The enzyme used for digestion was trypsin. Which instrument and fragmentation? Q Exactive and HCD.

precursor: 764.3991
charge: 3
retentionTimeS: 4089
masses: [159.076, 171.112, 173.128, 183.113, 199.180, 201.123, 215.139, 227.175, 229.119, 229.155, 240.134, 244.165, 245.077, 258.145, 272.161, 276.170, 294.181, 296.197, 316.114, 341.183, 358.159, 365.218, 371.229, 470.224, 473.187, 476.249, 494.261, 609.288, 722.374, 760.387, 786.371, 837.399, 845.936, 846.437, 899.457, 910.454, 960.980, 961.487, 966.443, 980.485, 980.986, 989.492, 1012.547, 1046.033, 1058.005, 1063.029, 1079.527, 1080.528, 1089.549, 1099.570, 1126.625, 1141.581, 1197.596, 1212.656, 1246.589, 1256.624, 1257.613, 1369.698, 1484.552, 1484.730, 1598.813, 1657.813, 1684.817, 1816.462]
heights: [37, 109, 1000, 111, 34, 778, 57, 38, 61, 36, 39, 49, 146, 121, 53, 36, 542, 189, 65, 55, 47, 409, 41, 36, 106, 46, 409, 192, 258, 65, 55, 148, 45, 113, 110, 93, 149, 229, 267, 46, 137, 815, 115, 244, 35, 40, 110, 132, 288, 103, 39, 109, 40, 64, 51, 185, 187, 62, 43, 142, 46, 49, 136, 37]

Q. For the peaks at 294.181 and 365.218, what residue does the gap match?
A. Observed 71.037, residue mass 71.037, matched to alanine (A).

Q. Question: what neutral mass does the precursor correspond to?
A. 2290.175 Da, i.e. (m/z − 1.00728) × 3.

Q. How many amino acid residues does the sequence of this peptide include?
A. The peptide is 20 residues long.

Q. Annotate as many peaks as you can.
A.
294.18 y2
365.22 y3
183.11 y3 2+
494.26 y4
609.29 y5
722.37 y6
837.40 y7
966.44 y8
1079.53 y9
845.94 y14 2+
910.45 y15 2+
960.98 y16 2+
989.49 y17 2+
1046.03 y18 2+
1089.55 y19 2+
201.12 b2
371.23 b4
1099.57 b10
1212.66 b11
899.46 b16 2+
276.17 y2-H2O
476.25 y4-H2O
980.49 y17-H2O 2+
980.99 y17-NH3 2+
296.20 b3-H2O
173.13 a2
159.08 internal GT
171.11 internal IG
199.18 internal II-CO
227.18 internal II
229.12 internal DI
240.13 internal SIG-H2O
245.08 internal ED
258.15 internal SIG
272.16 internal IGT
316.11 internal DEA
358.16 internal IED
473.19 internal EDLD
961.49 y16 2+ isotope
1080.53 y9 isotope

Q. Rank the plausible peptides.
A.
- LSIGTENIRDIIEDLDEAFK: 99%